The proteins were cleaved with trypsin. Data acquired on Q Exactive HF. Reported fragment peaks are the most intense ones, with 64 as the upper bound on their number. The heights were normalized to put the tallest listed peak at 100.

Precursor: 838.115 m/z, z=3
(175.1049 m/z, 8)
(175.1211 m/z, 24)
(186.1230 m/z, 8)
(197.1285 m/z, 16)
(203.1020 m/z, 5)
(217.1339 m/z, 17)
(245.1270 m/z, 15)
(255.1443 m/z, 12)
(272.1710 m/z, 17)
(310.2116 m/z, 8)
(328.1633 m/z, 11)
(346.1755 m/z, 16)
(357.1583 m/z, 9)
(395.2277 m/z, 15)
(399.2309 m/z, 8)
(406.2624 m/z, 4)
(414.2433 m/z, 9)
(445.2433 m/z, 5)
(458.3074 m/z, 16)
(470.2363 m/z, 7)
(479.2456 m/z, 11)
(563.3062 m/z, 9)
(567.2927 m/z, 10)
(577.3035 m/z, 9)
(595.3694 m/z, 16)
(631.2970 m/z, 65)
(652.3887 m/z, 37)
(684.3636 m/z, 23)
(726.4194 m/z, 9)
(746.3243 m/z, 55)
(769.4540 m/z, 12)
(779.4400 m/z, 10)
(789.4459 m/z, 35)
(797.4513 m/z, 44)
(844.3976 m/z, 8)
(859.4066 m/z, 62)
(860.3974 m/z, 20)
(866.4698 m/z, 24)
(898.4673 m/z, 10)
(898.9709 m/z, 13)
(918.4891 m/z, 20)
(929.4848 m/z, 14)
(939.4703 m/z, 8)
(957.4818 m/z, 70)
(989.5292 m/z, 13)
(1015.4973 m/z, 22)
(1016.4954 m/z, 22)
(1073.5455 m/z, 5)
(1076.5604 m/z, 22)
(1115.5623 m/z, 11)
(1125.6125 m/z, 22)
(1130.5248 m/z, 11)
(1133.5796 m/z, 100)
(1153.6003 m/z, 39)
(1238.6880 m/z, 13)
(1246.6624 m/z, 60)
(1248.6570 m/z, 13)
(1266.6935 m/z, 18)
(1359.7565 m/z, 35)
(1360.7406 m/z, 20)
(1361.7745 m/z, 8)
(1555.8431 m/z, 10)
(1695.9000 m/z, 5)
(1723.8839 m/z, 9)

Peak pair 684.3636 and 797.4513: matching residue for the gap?
The separation is 113.0877, consistent with leucine or isoleucine (L/I) at residue mass 113.0841.

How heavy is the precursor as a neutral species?
From (m/z − 1.00728) × 3 we get 2511.323 Da.

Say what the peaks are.
1133.5796: y11, 957.4818: b8, 1246.6624: y12, 797.4513: b7, 1153.6003: b10, 652.3887: y6, 1359.7565: y13, 789.4459: y7, 175.1211: y1, 684.3636: b6, 1076.5604: y10, 1125.6125: a10, 918.4891: y8, 1266.6935: b11, 197.1285: int PV, 458.3074: y4, 595.3694: y5, 395.2277: y7²⁺, 929.4848: a8, 989.5292: y9, 1238.6880: a11, 769.4540: a7, 1115.5623: y11-H2O, 479.2456: b8²⁺, 779.4400: b7-H2O, 567.2927: y11²⁺, 357.1583: int C[Carbamidomethyl]PV, 1723.8839: b16, 577.3035: b10²⁺, 1361.7745: b12-H2O, 310.2116: int PVL, 939.4703: b8-H2O, 399.2309: b3, 470.2363: b8-H2O²⁺, 1695.9000: a16

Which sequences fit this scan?
ELRDGLIC[Carbamidomethyl]PVLIGSAEHGHGILR
Probability: 90%

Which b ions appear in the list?
b3, b6, b7, b8, b10, b11 and b16.

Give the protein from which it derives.
Elongation factor G (SAMN04488557_0824, A0A1I7MZ64, Hyphomicrobium facile), residues 258 to 280.

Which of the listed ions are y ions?
y1, y4, y5, y6, y7, y8, y9, y10, y11, y12 and y13.